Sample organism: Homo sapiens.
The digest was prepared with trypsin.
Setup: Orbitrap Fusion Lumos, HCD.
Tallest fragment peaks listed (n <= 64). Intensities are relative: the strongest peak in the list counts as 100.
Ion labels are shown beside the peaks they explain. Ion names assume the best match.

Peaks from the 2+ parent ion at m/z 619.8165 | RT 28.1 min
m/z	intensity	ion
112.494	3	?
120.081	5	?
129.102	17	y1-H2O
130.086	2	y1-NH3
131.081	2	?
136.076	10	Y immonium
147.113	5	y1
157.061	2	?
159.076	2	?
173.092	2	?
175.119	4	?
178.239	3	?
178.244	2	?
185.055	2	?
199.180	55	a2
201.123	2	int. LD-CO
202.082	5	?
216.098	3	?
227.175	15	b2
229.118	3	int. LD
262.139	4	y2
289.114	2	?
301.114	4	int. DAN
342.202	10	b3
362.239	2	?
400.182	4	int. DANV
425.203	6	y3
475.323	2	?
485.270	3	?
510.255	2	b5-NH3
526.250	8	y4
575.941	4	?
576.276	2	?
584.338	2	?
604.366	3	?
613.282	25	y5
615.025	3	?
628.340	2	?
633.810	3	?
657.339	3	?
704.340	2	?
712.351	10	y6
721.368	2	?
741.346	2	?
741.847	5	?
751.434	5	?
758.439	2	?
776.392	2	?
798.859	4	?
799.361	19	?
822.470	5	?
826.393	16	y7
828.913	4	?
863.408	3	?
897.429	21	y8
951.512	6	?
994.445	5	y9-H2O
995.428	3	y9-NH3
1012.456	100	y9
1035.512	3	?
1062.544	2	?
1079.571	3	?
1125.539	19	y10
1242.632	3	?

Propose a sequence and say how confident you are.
{"LLDANVSTYDK": "near certain"}

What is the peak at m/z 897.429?
Peak m/z 897.429 -> y8: the last 8 residues (ANVSTYDK), charge 1+.

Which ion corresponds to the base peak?
m/z 1012.456 corresponds to y9, i.e. the last 9 residues (DANVSTYDK), charge 1+.

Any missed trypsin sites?
No.